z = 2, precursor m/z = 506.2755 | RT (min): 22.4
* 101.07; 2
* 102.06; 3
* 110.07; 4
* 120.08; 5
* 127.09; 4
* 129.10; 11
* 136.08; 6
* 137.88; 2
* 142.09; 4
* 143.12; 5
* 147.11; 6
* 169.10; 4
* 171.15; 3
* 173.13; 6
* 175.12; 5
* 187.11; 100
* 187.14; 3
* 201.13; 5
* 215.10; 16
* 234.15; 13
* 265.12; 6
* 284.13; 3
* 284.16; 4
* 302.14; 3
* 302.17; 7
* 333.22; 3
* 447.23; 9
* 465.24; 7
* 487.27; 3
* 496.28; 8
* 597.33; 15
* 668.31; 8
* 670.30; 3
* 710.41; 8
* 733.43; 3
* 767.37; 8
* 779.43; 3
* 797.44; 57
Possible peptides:
#1 DVSLTYVSK [99%]
Modifications: none; Elemental formula: C45H74N10O16; Theoretical neutral mass: 1010.5284 Da; Precursor mass error: +7.9 ppm; Source protein: Uncharacterized protein (C3Y92_16525, A0A4P6HRC0); Residues: 60-68; Measured neutral mass: 1010.536 Da; Order not fixed by the main ion series: D1-V2
Labelled peaks:
* 101.07; 2 = unassigned
* 102.06; 3 = unassigned
* 110.07; 4 = unassigned
* 120.08; 5 = unassigned
* 127.09; 4 = unassigned
* 129.10; 11 = y1-H2O
* 136.08; 6 = immonium Y
* 137.88; 2 = unassigned
* 142.09; 4 = unassigned
* 143.12; 5 = unassigned
* 147.11; 6 = y1
* 169.10; 4 = unassigned
* 171.15; 3 = unassigned
* 173.13; 6 = int SL-CO
* 175.12; 5 = unassigned
* 187.11; 100 = a2
* 187.14; 3 = unassigned
* 201.13; 5 = int SL
* 215.10; 16 = b2
* 234.15; 13 = y2
* 265.12; 6 = int TY
* 284.13; 3 = b3-H2O
* 284.16; 4 = int SLT-H2O
* 302.14; 3 = b3
* 302.17; 7 = int SLT
* 333.22; 3 = y3
* 447.23; 9 = unassigned
* 465.24; 7 = int SLTY
* 487.27; 3 = unassigned
* 496.28; 8 = y4
* 597.33; 15 = y5
* 668.31; 8 = unassigned
* 670.30; 3 = unassigned
* 710.41; 8 = y6
* 733.43; 3 = unassigned
* 767.37; 8 = unassigned
* 779.43; 3 = y7-H2O
* 797.44; 57 = y7

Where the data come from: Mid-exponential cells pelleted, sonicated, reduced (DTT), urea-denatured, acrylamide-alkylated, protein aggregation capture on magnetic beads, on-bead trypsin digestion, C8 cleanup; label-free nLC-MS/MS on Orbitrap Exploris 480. Sample details: material: cells; genotype: wild type; treatment: electron donor: methanol; dose: 20 mM; medium: sulfate basal medium with cobalt and vitamin B12; time: mid-exponential phase. Protein digestion was performed with trypsin. The spectra come from Orbitrap Exploris 480, and fragmentation was by HCD.